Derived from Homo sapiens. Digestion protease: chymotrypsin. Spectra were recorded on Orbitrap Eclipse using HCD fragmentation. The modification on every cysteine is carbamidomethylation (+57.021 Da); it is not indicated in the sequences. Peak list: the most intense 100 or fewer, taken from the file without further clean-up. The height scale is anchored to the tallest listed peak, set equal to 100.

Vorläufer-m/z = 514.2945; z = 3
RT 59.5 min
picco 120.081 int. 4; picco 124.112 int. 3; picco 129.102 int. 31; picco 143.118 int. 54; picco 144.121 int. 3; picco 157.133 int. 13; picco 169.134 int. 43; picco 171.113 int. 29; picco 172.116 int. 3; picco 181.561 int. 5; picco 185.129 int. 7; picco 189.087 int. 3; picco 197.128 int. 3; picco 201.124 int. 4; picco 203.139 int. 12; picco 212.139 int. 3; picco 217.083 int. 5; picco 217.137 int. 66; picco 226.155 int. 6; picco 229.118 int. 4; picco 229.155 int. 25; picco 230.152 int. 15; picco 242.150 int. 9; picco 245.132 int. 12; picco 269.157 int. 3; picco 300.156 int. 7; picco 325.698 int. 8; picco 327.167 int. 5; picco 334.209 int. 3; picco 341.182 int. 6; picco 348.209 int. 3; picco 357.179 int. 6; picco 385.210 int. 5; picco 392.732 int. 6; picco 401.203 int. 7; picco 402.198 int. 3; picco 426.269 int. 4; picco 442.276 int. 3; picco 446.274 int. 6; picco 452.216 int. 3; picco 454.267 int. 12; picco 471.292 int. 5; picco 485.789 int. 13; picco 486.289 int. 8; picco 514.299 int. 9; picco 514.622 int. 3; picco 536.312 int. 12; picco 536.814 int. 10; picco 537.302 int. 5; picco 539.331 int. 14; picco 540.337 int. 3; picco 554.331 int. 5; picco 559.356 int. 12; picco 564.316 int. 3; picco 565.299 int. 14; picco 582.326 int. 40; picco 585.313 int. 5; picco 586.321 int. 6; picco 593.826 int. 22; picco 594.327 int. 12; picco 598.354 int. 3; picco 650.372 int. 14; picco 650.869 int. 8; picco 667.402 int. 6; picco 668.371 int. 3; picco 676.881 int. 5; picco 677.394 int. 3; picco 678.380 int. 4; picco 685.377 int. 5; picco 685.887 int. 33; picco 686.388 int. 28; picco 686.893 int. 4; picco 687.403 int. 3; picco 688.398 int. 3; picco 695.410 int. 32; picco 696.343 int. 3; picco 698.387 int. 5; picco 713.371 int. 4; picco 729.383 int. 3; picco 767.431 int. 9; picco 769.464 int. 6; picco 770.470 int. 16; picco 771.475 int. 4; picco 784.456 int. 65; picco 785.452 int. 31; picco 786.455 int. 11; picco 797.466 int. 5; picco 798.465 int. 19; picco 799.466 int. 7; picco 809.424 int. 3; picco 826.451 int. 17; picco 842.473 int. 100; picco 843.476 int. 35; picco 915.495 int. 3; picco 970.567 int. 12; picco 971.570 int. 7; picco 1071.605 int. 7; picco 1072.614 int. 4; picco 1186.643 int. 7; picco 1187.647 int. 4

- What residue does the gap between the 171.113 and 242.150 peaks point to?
  Gap 71.037: alanine (A), residue mass 71.037.

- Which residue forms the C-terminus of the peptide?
  Leucine or isoleucine, L/I.

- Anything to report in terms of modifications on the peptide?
  Nope.

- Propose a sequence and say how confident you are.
  AVALDTKGPEIRTGL - high, 99%

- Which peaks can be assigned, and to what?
  y_8 842.473
a_2 143.118
y_8 M+1 843.476
y_13^2 685.887
b_2 171.113
y_13^2 M+1 686.388
y_11^2 593.826
y_12^2 650.372
y_9^2 485.789
y_10^2 536.312
y_5 559.356
y_11^2 M+1 594.327
y_9 970.567
y_10^2 M+1 536.814
b_3 242.150
y_12^2 M+1 650.869
y_9^2 M+1 486.289
internal ALD 300.156
y_9 M+1 971.570
internal ALDT 401.203
y_11 1186.643
y_4 446.274
y_11-17^2 585.313
b_13^2 676.881
y_11 M+1 1187.647
y_13^2 M+2 686.893
b_13-17^2 668.371
a_2 M+1 144.121
internal DTKG 402.198
b_2 M+1 172.116